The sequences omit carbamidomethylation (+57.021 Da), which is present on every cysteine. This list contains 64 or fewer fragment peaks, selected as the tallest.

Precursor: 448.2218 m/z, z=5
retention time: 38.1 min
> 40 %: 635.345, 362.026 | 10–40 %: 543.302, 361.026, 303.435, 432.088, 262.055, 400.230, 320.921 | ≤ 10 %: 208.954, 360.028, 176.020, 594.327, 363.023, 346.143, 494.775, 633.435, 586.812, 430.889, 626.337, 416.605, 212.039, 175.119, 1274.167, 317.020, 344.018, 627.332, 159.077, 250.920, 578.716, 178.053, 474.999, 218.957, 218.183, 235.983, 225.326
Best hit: ASPADHSNSTPSPHRTPPPQR
P(correct): 90%
Mods: none | Elemental formula: C93H145N33O32 | Calculated mass: 2236.0733 Da | Precursor mass error: -0.3 ppm | Explained intensity: 39% | Backbone bonds with an ion: 7 of 20 | Observed mass: 2236.073 Da
Ions assigned:
159.077 b2+
175.119 y1+
400.230 y3+
416.605 y19^5
494.775 y8++
543.302 y9++
586.812 y10++
626.337 y11-H2O++
635.345 y11++

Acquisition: The sample analysed here came from Drosophila virilis. Recorded for this sample: treatment: FLAG-only control pull-down; extract: anti-FLAG affinity purification, on-bead tryptic digest. Digest: trypsin. Instrument: Q Exactive HF, HCD.